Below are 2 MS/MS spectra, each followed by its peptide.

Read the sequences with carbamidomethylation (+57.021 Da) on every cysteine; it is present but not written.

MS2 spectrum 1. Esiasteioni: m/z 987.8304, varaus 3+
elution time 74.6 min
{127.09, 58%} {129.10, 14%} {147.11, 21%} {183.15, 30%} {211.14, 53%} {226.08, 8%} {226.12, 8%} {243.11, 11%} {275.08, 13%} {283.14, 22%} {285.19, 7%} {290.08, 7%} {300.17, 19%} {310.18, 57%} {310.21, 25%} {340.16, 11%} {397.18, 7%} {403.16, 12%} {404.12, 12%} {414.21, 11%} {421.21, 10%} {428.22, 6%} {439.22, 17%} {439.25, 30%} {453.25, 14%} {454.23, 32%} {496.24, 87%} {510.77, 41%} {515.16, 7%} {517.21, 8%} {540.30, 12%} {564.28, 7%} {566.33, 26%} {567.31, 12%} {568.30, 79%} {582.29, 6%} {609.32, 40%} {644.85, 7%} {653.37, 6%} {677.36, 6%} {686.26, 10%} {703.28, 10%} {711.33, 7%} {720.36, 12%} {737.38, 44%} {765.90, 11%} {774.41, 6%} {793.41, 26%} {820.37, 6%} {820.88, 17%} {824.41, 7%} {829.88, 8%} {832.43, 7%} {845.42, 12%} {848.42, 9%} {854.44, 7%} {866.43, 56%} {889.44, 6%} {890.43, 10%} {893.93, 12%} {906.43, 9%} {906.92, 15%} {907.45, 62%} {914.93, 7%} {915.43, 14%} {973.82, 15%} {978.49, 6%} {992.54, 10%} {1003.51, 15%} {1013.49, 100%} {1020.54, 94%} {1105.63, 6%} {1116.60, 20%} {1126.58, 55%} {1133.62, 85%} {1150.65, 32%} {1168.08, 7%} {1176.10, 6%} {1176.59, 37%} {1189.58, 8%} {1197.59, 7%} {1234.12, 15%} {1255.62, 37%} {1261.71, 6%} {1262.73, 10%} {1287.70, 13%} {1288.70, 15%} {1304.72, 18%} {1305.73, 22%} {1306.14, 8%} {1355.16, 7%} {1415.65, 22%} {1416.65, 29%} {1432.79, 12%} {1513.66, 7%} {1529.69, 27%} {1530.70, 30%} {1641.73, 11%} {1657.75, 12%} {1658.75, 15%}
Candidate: PLVEEPQNLIK(carb)QNCELFEQLGEYK 0.99
Explained intensity: 75%; Protein: Albumin (ALB, P02768); Observed mass: 2960.469 Da
Peak annotations: 129.10 is y1-H2O | 147.11 is y1 | 183.15 is a2 | 211.14 is b2 | 226.12 is int PQ | 243.11 is int QN | 275.08 is int NC | 285.19 is int IK(carb) | 290.08 is int CE | 300.17 is int K(carb)Q | 310.18 is y2 | 310.21 is b3 | 340.16 is int PQN | 403.16 is int CEL | 404.12 is int NCE | 414.21 is int K(carb)QN | 421.21 is y3-H2O | 428.22 is int EQLG | 439.22 is y3 | 439.25 is b4 | 453.25 is int PQNL | 496.24 is y4 | 517.21 is int NCEL | 540.30 is a5 | 566.33 is int PQNLI | 568.30 is b5 | 609.32 is y5 | 720.36 is y6-NH3 | 737.38 is y6 | 793.41 is b7 | 820.37 is y13-H2O++ | 845.42 is b14-NH3++ | 848.42 is y7-H2O | 866.43 is y7 | 889.44 is b8-H2O | 890.43 is b8-NH3 | 907.45 is b8 | 914.93 is y14++ | 915.43 is y14++ 13C | 992.54 is a9 | 1003.51 is b9-NH3 | 1013.49 is y8 | 1020.54 is b9 | 1105.63 is a10 | 1116.60 is b10-NH3 | 1126.58 is y9 | 1133.62 is b10 | 1168.08 is b19-H2O++ | 1197.59 is y19++ | 1255.62 is y10 | 1287.70 is b11-NH3 | 1288.70 is b11-NH3 13C | 1304.72 is b11 | 1305.73 is b11 13C | 1415.65 is y11 | 1416.65 is y11 13C | 1432.79 is b12 | 1529.69 is y12 | 1530.70 is y12 13C | 1657.75 is y13 | 1658.75 is y13 13C

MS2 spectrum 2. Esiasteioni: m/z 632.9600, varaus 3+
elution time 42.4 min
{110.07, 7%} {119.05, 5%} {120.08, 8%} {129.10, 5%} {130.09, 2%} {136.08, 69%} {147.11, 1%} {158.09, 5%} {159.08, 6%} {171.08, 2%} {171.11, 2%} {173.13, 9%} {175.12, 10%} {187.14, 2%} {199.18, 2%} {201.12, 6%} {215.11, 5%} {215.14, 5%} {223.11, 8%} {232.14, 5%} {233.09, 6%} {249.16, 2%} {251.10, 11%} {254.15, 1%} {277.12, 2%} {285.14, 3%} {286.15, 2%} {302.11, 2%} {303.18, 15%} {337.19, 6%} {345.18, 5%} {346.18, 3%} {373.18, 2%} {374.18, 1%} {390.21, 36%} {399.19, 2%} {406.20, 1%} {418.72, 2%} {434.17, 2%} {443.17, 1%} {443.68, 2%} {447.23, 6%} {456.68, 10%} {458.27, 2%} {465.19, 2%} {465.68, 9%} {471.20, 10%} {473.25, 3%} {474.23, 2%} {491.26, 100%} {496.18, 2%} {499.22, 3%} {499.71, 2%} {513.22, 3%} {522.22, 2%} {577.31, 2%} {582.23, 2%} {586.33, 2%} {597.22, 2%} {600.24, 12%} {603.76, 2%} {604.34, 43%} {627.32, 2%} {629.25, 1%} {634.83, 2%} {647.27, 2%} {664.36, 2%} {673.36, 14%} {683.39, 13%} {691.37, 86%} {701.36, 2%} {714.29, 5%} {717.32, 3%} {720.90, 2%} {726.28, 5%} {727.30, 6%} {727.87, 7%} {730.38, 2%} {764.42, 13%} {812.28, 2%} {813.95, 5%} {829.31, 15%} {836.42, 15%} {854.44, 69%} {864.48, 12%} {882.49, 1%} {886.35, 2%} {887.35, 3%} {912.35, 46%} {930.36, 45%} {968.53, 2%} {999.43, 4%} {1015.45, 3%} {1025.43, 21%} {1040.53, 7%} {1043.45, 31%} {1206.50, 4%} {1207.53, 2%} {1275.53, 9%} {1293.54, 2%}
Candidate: N(deam)AFHENDTIYSLTSAGR 0.90
Explained intensity: 83%; Protein: Cytochrome P450 4A22 (CYP4A22, Q5TCH4); Observed mass: 1895.858 Da
Peak annotations: 110.07 is imm. H | 120.08 is imm. F | 136.08 is imm. Y | 158.09 is y1-NH3 | 159.08 is a2 | 173.13 is int SL-CO | 175.12 is y1 | 187.14 is int TI-CO | 201.12 is int SL | 215.11 is y2-NH3 | 215.14 is int TI | 223.11 is int YS-CO | 232.14 is y2 | 233.09 is int YS-H2O | 251.10 is int YS | 285.14 is int FH | 286.15 is y3-NH3 | 303.18 is y3 | 337.19 is y7-H2O++ | 373.18 is y4-NH3 | 390.21 is y4 | 418.72 is y8-H2O++ | 456.68 is b8-H2O++ | 465.68 is b8++ | 471.20 is b4 | 473.25 is y5-H2O | 474.23 is y5-NH3 | 491.26 is y5 | 496.18 is int HEND | 513.22 is b9-H2O++ | 522.22 is b9++ | 582.23 is b5-H2O | 586.33 is y6-H2O | 600.24 is b5 | 603.76 is b10++ | 604.34 is y6 | 647.27 is b11++ | 673.36 is y7-H2O | 691.37 is y7 | 714.29 is b6 | 812.28 is b7-NH3 | 829.31 is b7 | 836.42 is y8-H2O | 854.44 is y8 | 912.35 is b8-H2O | 930.36 is b8 | 1015.45 is a9 | 1025.43 is b9-H2O | 1043.45 is b9 | 1206.50 is b10 | 1275.53 is b11-H2O | 1293.54 is b11

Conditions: The sample derives from Homo sapiens. Protein digestion was performed with trypsin. Fragmented by HCD.